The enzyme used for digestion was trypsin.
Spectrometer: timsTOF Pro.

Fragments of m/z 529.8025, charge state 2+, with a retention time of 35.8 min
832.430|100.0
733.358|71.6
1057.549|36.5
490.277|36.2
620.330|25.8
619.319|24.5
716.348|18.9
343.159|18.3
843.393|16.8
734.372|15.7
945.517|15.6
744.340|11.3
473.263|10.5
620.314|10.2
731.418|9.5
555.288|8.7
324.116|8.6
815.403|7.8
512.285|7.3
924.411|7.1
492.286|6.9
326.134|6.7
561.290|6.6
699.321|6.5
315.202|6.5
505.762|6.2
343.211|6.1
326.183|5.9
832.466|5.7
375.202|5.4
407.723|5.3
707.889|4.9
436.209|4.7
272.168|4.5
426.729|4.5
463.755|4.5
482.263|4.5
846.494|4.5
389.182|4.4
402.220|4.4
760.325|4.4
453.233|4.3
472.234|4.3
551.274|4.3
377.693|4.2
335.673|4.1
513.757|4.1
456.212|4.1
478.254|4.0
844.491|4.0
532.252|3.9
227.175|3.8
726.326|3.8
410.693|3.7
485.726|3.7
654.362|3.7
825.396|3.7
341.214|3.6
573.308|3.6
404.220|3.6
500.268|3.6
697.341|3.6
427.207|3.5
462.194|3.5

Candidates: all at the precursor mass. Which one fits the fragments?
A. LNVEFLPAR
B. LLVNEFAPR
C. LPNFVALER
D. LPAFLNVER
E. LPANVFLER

Pick B, LLVNEFAPR. The counts of b and y ions that match are 3 for A, 9 for B, 2 for C, 2 for D and 2 for E.

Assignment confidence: 99%
Peak annotations: {"272.168": "y2", "343.211": "y3", "490.277": "y4", "619.319": "y5", "733.358": "y6", "832.430": "y7", "945.517": "y8", "473.263": "y8++", "227.175": "b2", "326.183": "y3-NH3", "716.348": "y6-NH3", "815.403": "y7-NH3", "343.159": "int VNE", "462.194": "int NEFA"}